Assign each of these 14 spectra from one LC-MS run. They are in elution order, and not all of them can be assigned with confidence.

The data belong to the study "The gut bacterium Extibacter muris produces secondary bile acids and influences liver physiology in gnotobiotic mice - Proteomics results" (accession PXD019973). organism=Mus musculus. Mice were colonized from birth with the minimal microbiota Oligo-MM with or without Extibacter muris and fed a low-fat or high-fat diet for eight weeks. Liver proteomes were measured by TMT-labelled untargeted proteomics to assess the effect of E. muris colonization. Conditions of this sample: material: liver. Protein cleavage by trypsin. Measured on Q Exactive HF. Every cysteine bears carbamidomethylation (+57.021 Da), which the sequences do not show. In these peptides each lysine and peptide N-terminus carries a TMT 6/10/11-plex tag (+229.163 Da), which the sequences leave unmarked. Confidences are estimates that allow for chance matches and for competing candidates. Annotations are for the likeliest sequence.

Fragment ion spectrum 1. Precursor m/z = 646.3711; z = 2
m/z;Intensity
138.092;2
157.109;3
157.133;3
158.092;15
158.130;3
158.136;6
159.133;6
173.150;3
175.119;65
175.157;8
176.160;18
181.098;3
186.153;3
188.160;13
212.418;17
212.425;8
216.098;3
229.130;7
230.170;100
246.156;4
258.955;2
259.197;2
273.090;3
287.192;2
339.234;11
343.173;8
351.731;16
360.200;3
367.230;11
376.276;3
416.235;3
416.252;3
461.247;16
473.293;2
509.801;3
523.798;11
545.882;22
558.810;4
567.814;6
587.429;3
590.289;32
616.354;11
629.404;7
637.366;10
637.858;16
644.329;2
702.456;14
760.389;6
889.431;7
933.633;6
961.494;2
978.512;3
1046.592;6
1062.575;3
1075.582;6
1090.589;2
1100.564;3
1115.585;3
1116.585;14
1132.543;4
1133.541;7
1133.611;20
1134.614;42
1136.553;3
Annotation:
- y(1), 175.119
- y(2), 246.156
- y(3), 360.200
- y(4), 461.247
- y(5), 590.289
- b(1), 587.429
- b(2), 702.456
- b(5), 1046.592
- b(5)^2, 523.798
- y(1)-H2O, 157.109
- y(1)-NH3, 158.092
- y(2)-NH3, 229.130
- y(3)-NH3, 343.173
- parent-H2O^2, 637.366
- parent-NH3^2, 637.858
- intact tag, 230.170
Peptide: KDETNAR
Certainty: 99%
Runners-up: -
Theoretical neutral mass: 1290.7298 Da
Precursor neutral mass: 1290.728 Da

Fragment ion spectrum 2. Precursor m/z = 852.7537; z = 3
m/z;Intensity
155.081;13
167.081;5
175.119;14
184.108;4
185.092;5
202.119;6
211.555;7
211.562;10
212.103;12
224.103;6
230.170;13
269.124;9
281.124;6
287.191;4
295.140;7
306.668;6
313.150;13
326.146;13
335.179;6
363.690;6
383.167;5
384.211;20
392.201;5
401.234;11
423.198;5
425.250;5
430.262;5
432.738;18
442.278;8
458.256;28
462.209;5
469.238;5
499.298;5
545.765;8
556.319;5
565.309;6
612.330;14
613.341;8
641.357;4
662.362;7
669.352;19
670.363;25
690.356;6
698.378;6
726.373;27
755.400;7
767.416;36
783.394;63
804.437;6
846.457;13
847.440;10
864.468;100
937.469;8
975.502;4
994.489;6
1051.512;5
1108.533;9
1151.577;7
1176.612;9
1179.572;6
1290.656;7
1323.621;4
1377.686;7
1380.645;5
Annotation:
- y(1), 175.119
- y(4), 442.278
- y(5), 499.298
- y(6), 556.319
- y(7), 613.341
- y(8), 670.363
- y(9), 767.416
- y(9)^2, 384.211
- y(10), 864.468
- y(10)^2, 432.738
- y(13), 1176.612
- y(15), 1290.656
- y(16), 1377.686
- b(1), 287.191
- b(3), 401.234
- b(4), 458.256
- b(6), 612.330
- b(7), 669.352
- b(8), 726.373
- b(9), 783.394
- b(11), 937.469
- b(12), 994.489
- b(13), 1051.512
- b(14), 1108.533
- b(15), 1179.572
- b(17), 1323.621
- b(18), 1380.645
- y(4)-NH3, 425.250
- y(10)-NH3, 847.440
- y(11)-NH3, 975.502
- a(4), 430.262
- a(7), 641.357
- a(8), 698.378
- a(9), 755.400
- a(15), 1151.577
- internal GP, 155.081
- internal PS-H2O, 167.081
- internal PS, 185.092
- internal GGP, 212.103
- internal GGGP, 269.124
- internal PSQ-H2O, 295.140
- internal PSQ, 313.150
- internal PGGGG, 326.146
- internal PGGGGP, 423.198
- intact tag, 230.170
Peptide: GGGGPGGGGPGGGGASGGPSQPPGGGGPGIR
Certainty: 99%
Runners-up: -
Theoretical neutral mass: 2555.2428 Da
Precursor neutral mass: 2555.239 Da

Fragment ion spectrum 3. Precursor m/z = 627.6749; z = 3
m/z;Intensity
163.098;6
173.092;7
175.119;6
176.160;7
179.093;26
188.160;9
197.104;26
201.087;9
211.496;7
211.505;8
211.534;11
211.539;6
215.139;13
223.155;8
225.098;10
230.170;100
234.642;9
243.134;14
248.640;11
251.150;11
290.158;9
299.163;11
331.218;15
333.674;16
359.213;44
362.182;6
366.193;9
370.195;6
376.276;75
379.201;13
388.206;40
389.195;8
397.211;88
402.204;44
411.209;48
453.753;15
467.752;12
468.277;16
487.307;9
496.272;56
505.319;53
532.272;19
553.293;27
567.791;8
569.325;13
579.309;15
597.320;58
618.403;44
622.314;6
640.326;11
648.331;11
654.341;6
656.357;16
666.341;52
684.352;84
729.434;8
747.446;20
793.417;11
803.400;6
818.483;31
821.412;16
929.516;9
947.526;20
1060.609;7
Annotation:
- y(1), 376.276
- y(2), 505.319
- y(3), 618.403
- y(4), 747.446
- y(5), 818.483
- y(6), 947.526
- y(7), 1060.609
- b(1), 359.213
- b(2), 496.272
- b(2)^2, 248.640
- b(3), 597.320
- b(3)^2, 299.163
- b(4), 684.352
- b(5), 821.412
- b(5)^2, 411.209
- b(6)^2, 467.752
- b(7)^2, 532.272
- b(8)^2, 567.791
- y(2)-H2O, 487.307
- y(4)-H2O, 729.434
- y(6)-H2O, 929.516
- b(3)-H2O, 579.309
- b(3)-H2O^2, 290.158
- b(4)-H2O, 666.341
- b(4)-H2O^2, 333.674
- b(5)-H2O, 803.400
- b(5)-H2O^2, 402.204
- a(1), 331.218
- a(2), 468.277
- a(3), 569.325
- a(4), 656.357
- a(5), 793.417
- internal EA-CO, 173.092
- internal SH-CO, 197.104
- internal EA, 201.087
- internal LE-CO, 215.139
- internal HL-CO, 223.155
- internal SH, 225.098
- internal LE, 243.134
- internal HL, 251.150
- intact tag, 230.170
Peptide: EHTSHLEAELEK
Certainty: 99%
Runners-up: -
Theoretical neutral mass: 1880.0045 Da
Precursor neutral mass: 1880.003 Da

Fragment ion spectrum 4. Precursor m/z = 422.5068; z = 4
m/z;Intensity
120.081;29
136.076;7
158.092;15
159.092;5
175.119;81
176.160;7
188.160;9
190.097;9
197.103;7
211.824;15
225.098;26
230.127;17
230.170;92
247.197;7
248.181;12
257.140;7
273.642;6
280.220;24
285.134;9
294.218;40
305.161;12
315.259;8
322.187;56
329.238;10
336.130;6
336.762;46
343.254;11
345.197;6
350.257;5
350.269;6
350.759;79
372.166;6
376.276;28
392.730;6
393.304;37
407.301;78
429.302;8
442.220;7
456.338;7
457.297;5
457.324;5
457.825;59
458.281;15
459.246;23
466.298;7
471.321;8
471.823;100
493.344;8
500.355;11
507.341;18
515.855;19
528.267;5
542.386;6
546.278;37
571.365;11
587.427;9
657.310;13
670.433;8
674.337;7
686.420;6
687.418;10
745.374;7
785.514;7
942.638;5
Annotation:
- y(1), 175.119
- y(2), 322.187
- y(3), 459.246
- y(3)^2, 230.127
- y(4), 546.278
- y(4)^2, 273.642
- y(5), 674.337
- y(6), 745.374
- b(1), 587.427
- b(1)^2, 294.218
- b(2)^2, 350.759
- b(3)^2, 407.301
- b(4), 942.638
- b(4)^2, 471.823
- b(5)^2, 507.341
- b(6)^2, 571.365
- y(1)-NH3, 158.092
- y(2)-NH3, 305.161
- y(3)-NH3, 442.220
- y(4)-H2O, 528.267
- y(5)-NH3, 657.310
- internal SH-CO, 197.103
- internal SH, 225.098
- internal HF-CO, 257.140
- internal HF, 285.134
- internal SHF, 372.166
- Imm-F, 120.081
- intact tag, 230.170
Peptide: KLLEAQSHFR
Certainty: 99%
Runners-up: -
Theoretical neutral mass: 1685.9983 Da
Precursor neutral mass: 1685.998 Da

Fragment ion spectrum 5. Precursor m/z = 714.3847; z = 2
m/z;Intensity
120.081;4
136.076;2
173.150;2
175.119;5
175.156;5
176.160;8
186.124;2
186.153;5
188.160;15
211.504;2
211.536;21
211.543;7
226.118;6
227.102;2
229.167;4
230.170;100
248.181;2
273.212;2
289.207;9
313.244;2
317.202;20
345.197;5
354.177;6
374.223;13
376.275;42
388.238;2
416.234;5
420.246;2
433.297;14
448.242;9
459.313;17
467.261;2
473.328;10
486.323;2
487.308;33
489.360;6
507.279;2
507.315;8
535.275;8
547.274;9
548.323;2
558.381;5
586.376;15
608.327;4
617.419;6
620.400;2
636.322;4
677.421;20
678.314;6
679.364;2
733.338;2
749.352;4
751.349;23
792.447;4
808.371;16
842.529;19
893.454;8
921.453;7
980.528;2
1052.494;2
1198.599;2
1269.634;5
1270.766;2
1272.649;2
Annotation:
- y(1), 376.275
- y(2), 507.315
- y(3), 620.400
- y(4), 677.421
- y(5), 792.447
- y(7), 980.528
- b(1), 317.202
- b(2), 448.242
- b(3), 535.275
- b(4), 636.322
- b(5), 751.349
- b(6), 808.371
- b(7), 921.453
- b(8), 1052.494
- b(5)-H2O, 733.338
- a(1), 289.207
- a(2), 420.246
- a(3), 507.279
- a(4), 608.327
- a(7), 893.454
- intact tag, 230.170
Peptide: SMSTDGLMK
Certainty: 99%
Runners-up: -
Theoretical neutral mass: 1426.7566 Da
Precursor neutral mass: 1426.755 Da
Another precursor seems to contribute: SGLVPQQIK, charge 2, m/z 714.46; its peaks: b(2) 374.223, b(3) 487.308, y(2) 489.360, b(4) 586.376, y(3) 617.419, y(5) 842.529

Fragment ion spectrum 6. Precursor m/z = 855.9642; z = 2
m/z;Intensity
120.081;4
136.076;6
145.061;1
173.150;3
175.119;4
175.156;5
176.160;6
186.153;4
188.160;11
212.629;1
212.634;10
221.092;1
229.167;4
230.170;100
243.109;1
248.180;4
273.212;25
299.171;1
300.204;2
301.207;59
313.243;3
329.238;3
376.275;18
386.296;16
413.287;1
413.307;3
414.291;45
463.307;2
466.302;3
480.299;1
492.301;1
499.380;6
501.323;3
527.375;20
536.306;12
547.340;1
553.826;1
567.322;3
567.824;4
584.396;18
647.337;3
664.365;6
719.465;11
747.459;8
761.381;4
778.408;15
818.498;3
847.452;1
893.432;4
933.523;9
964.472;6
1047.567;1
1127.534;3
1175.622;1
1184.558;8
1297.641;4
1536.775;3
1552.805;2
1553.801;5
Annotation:
- y(1), 376.275
- y(2), 536.306
- y(3), 664.365
- y(4), 778.408
- y(5), 893.432
- y(6), 964.472
- y(7), 1127.534
- y(8), 1184.558
- y(9), 1297.641
- b(1), 301.207
- b(2), 414.291
- b(3), 527.375
- b(4), 584.396
- b(5), 747.459
- b(6), 818.498
- b(7), 933.523
- b(8), 1047.567
- b(9), 1175.622
- y(3)-NH3, 647.337
- y(4)-NH3, 761.381
- a(1), 273.212
- a(2), 386.296
- a(3), 499.380
- a(5), 719.465
- parent-NH3^2, 847.452
- internal GY, 221.092
- internal NQ, 243.109
- Imm-Y, 136.076
- intact tag, 230.170
Peptide: ALLGYADNQCK
Certainty: 99%
Runners-up: -
Theoretical neutral mass: 1709.9176 Da
Precursor neutral mass: 1709.914 Da

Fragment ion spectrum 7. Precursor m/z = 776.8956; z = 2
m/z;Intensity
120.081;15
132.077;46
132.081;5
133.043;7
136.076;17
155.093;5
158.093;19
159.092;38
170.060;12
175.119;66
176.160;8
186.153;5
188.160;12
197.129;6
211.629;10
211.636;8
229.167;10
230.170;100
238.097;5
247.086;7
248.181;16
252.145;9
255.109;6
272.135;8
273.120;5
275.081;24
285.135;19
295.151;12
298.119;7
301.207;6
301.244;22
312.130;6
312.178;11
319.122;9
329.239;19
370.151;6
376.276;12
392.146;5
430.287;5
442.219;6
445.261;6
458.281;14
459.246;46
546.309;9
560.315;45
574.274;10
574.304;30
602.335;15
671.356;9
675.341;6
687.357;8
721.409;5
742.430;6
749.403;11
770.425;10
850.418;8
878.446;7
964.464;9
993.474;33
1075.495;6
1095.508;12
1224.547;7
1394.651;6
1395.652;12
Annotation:
- y(1), 175.119
- y(5), 560.315
- y(6), 675.341
- y(10), 1095.508
- y(11), 1224.547
- b(1), 329.239
- b(2), 458.281
- b(4), 602.335
- b(5), 749.403
- b(6), 878.446
- b(7), 993.474
- y(1)-NH3, 158.093
- y(2)-NH3, 272.135
- a(1), 301.244
- a(2), 430.287
- a(5), 721.409
- internal TGN-H2O, 255.109
- internal TGN, 273.120
- internal FED, 392.146
- Imm-F, 120.081
- intact tag, 230.170
Peptide: VEGSFEDLTGNR
Certainty: 99%
Runners-up: -
Theoretical neutral mass: 1551.7732 Da
Precursor neutral mass: 1551.777 Da

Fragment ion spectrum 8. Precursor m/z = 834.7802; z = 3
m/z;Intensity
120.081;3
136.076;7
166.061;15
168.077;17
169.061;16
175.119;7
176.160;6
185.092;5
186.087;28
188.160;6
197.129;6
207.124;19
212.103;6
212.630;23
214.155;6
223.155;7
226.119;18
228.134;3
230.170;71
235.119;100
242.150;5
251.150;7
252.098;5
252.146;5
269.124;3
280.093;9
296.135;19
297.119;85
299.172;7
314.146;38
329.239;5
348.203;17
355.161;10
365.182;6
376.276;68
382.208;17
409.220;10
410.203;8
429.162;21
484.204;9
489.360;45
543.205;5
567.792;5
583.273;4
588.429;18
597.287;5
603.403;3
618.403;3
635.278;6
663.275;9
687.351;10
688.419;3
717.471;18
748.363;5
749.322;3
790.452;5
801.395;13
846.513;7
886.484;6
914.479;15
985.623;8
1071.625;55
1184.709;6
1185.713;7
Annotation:
- y(1), 376.276
- y(2), 489.360
- y(3), 603.403
- y(7), 985.623
- b(4), 687.351
- b(5), 801.395
- b(6), 914.479
- b(8)-H2O^2, 567.792
- a(6), 886.484
- intact tag, 230.170
Peptide: ENVDNLHTSMM(ox)PLATNLK
Certainty: 45%
Runners-up: ENVDNLHTSM(ox)MPLATNLK (40%)
Same sequence; the site is what is uncertain.
Precursor neutral mass: 2501.319 Da

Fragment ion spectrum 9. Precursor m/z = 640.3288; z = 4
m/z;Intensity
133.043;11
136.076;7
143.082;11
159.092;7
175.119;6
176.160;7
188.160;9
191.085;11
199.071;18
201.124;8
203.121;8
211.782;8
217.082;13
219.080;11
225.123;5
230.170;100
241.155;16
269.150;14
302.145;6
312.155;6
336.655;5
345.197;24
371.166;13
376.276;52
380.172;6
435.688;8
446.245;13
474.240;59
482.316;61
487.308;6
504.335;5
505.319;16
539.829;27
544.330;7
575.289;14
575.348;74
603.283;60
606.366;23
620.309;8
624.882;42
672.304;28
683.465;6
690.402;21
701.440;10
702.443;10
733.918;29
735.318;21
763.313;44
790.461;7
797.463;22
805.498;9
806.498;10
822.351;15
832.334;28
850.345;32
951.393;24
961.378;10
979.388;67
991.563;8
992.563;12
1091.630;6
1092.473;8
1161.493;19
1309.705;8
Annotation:
- y(1), 376.276
- y(2), 505.319
- y(3), 606.366
- y(4)^2, 482.316
- y(5)^2, 539.829
- y(6)^2, 575.348
- y(7)^2, 624.882
- y(8)^2, 690.402
- y(9)^2, 733.918
- y(10)^2, 790.461
- b(1), 345.197
- b(2), 474.240
- b(3), 603.283
- b(4), 763.313
- b(5), 850.345
- b(6), 979.388
- b(7), 1092.473
- y(2)-H2O, 487.308
- b(5)-H2O, 832.334
- b(6)-H2O, 961.378
- b(8)-H2O, 1161.493
- a(2), 446.245
- a(3), 575.289
- a(4), 735.318
- a(5), 822.351
- a(6), 951.393
- internal SM-CO, 191.085
- internal SE-H2O, 199.071
- internal LS, 201.124
- internal SE, 217.082
- internal SM, 219.080
- internal ADK, 544.330
- Imm-C(cam), 133.043
- intact tag, 230.170
Peptide: DEECSELSMVADKTEK
Certainty: 99%
Runners-up: -
Theoretical neutral mass: 2557.2860 Da
Precursor neutral mass: 2557.286 Da

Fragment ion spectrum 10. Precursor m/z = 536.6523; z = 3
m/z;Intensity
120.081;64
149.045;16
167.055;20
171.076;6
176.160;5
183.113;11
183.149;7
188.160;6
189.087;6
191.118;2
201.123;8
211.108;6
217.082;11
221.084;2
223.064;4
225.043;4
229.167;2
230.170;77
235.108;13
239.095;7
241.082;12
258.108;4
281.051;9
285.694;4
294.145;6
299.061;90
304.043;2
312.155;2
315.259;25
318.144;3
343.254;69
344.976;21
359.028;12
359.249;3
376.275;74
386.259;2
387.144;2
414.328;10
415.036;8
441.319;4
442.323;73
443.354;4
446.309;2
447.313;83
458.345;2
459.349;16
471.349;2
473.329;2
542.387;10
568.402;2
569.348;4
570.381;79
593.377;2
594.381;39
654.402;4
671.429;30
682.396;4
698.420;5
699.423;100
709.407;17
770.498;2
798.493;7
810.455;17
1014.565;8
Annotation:
- y(1), 376.275
- y(2), 447.313
- y(3), 594.381
- y(4), 709.407
- y(5), 810.455
- b(1), 343.254
- b(2), 442.323
- b(3), 570.381
- b(4), 699.423
- b(5), 798.493
- b(7), 1014.565
- y(1)-NH3, 359.249
- b(4)-NH3, 682.396
- a(1), 315.259
- a(2), 414.328
- a(3), 542.387
- a(4), 671.429
- a(5), 770.498
- internal VT-H2O, 183.113
- internal TD-CO, 189.087
- internal VT, 201.123
- internal TD, 217.082
- internal QE, 258.108
- Imm-F, 120.081
- intact tag, 230.170
Peptide: LVQEVTDFAK
Certainty: 99%
Runners-up: -
Theoretical neutral mass: 1606.9336 Da
Precursor neutral mass: 1606.935 Da

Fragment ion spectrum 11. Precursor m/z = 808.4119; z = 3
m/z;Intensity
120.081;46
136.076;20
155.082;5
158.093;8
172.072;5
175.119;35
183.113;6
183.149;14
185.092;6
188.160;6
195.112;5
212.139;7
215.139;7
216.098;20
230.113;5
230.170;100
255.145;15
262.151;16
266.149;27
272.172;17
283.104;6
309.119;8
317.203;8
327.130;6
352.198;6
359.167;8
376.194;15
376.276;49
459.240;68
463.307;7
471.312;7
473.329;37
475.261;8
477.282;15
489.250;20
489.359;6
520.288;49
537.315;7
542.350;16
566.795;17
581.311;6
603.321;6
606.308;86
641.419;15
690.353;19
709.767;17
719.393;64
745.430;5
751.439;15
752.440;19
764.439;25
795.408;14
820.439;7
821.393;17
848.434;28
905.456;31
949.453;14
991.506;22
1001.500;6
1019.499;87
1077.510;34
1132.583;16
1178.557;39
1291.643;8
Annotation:
- y(1), 175.119
- y(2), 262.151
- y(3), 376.194
- y(4), 475.261
- y(5), 603.321
- y(6), 690.353
- y(7), 821.393
- y(8), 949.453
- y(10), 1077.510
- y(11), 1178.557
- y(12), 1291.643
- b(3), 459.240
- b(4), 606.308
- b(5), 719.393
- b(6), 848.434
- b(7), 905.456
- b(8), 1019.499
- b(9), 1132.583
- y(1)-NH3, 158.093
- y(3)-NH3, 359.167
- a(6), 820.439
- a(8), 991.506
- internal GN, 172.072
- internal IT, 215.139
- internal SQ, 216.098
- internal TGA, 230.113
- Imm-F, 120.081
- intact tag, 230.170
Peptide: GGDFLEGNIITGAQMSQVNSR
Certainty: 99%
Runners-up: -
Theoretical neutral mass: 2422.2114 Da
Precursor neutral mass: 2422.214 Da

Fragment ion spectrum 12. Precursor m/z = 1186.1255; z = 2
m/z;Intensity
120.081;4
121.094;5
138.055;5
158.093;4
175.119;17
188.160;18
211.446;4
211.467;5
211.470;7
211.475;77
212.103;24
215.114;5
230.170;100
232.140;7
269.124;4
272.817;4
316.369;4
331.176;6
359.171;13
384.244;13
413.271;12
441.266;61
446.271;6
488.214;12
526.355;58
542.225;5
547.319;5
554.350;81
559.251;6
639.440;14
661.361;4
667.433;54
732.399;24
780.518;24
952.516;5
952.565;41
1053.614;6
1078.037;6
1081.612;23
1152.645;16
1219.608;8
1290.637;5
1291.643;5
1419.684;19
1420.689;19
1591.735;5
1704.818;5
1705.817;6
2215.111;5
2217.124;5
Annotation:
- y(1), 175.119
- y(2), 232.140
- y(4), 446.271
- y(5), 547.319
- y(6), 661.361
- y(7), 732.399
- y(11), 1219.608
- y(12), 1290.637
- y(13), 1419.684
- y(15), 1591.735
- y(16), 1704.818
- b(2), 384.244
- b(3), 441.266
- b(4), 554.350
- b(5), 667.433
- b(6), 780.518
- b(8), 952.565
- b(9), 1081.612
- b(10), 1152.645
- y(1)-NH3, 158.093
- y(2)-NH3, 215.114
- a(3), 413.271
- a(4), 526.355
- a(5), 639.440
- a(9), 1053.614
- internal PN, 212.103
- internal PNF, 359.171
- internal PNFE, 488.214
- internal PNFEA, 559.251
- Imm-F, 120.081
- intact tag, 230.170
- y(12)+i, 1291.643
- y(13)+i, 1420.689
- y(16)+i, 1705.817
Peptide: PGGLLLGDEAPNFEANTTIGR
Certainty: 99%
Runners-up: -
Theoretical neutral mass: 2370.2382 Da
Precursor neutral mass: 2370.236 Da

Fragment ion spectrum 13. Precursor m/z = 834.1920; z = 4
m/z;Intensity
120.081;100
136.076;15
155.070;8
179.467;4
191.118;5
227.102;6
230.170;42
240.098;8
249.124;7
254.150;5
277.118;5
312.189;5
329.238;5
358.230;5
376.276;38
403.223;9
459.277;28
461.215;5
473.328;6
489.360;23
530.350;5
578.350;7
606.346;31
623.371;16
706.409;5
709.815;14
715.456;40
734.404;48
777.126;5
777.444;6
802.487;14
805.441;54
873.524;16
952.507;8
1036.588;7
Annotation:
- y(1), 376.276
- y(2), 489.360
- y(4), 715.456
- y(5), 802.487
- y(6), 873.524
- y(7), 1036.588
- b(2), 358.230
- b(3), 459.277
- b(4), 606.346
- b(5), 734.404
- b(6), 805.441
- b(7), 952.507
- a(4), 578.350
- a(5), 706.409
- a(6), 777.444
- internal PE, 227.102
- internal TF, 249.124
- internal FE, 277.118
- internal QFGQ, 461.215
- Imm-F, 120.081
- Imm-Y, 136.076
- intact tag, 230.170
Peptide: AGTFQAFEQFGQQLLAHGHYASPEIK
Certainty: 90%
Runners-up: -
Theoretical neutral mass: 3332.7348 Da
Precursor neutral mass: 3332.739 Da

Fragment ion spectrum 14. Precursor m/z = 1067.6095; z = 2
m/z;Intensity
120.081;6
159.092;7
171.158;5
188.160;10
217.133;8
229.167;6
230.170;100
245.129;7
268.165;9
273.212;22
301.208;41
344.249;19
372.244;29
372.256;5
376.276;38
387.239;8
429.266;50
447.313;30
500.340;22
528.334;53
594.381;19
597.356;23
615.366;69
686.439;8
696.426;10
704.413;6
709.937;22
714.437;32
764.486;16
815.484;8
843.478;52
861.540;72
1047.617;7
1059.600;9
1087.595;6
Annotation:
- y(1), 376.276
- y(2), 447.313
- y(3), 594.381
- y(5), 764.486
- y(6), 861.540
- y(7), 1047.617
- b(1), 301.208
- b(2), 372.244
- b(3), 429.266
- b(4), 528.334
- b(5), 615.366
- b(6), 714.437
- b(7), 843.478
- b(9), 1087.595
- b(5)-H2O, 597.356
- b(6)-H2O, 696.426
- a(1), 273.212
- a(2), 344.249
- a(4), 500.340
- a(6), 686.439
- a(7), 815.484
- a(9), 1059.600
- internal PF-CO, 217.133
- internal PF, 245.129
- internal PGL, 268.165
- Imm-F, 120.081
- Imm-W, 159.092
- intact tag, 230.170
Peptide: AAGVSVEPFWPGLFAK
Certainty: 99%
Runners-up: -
Theoretical neutral mass: 2133.2028 Da
Precursor neutral mass: 2133.204 Da